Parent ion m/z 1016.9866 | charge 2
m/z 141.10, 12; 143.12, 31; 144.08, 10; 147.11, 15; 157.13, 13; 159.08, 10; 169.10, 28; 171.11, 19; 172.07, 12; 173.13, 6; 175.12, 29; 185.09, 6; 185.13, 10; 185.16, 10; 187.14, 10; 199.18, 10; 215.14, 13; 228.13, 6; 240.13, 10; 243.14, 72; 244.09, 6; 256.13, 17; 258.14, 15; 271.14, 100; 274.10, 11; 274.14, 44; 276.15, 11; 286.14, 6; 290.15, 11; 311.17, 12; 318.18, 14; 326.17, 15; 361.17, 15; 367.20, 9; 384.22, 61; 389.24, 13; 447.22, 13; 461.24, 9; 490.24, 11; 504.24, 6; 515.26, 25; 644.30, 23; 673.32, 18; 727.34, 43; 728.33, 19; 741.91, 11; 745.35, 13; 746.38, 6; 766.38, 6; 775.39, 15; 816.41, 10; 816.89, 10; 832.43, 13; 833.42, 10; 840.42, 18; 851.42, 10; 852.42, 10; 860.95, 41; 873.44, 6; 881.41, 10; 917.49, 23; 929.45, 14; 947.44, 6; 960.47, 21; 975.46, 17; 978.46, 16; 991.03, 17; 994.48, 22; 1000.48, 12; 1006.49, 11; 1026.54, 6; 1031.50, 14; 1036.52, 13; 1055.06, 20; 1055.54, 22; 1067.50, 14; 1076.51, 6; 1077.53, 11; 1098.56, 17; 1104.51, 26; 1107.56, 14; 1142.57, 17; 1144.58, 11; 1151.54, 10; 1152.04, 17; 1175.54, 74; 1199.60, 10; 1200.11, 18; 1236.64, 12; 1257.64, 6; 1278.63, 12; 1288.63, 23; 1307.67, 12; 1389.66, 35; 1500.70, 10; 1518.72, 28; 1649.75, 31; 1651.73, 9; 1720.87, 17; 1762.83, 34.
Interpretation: [+57.0215]-NVLMETIAENDEDLIEK
Estimated confidence: fairly high
Chemical formula: C85H141N21O34S; Calculated mass: 2031.9671 Da; Mass error: -4.1 ppm; Matched intensity: 43%; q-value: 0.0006; Precursor neutral mass: 2031.959 Da; Order taken from the database: A8-E9, N10-L14
Annotation: 144.08 is a1 | 147.11 is y1 | 157.13 is internal IA-CO | 172.07 is b1 | 185.13 is internal IA | 187.14 is internal TI-CO | 215.14 is internal TI | 243.14 is a2 | 244.09 is internal EN | 258.14 is y2-H2O | 271.14 is b2 | 276.15 is y2 | 367.20 is b3-NH3 | 384.22 is b3 | 389.24 is y3 | 515.26 is b4 | 644.30 is b5 | 727.34 is b6-H2O | 728.33 is b6-NH3 | 745.35 is b6 | 840.42 is b7-H2O | 975.46 is y8 | 1175.54 is y10 | 1288.63 is y11 | 1389.66 is y12 | 1500.70 is y13-H2O | 1518.72 is y13 | 1649.75 is y14 | 1762.83 is y15

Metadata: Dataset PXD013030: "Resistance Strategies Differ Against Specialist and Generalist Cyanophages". Sample details: organism: Synechococcus; treatment: cyanophage infection. For digestion, trypsin was used. Note that the data were acquired on Q Exactive with HCD fragmentation.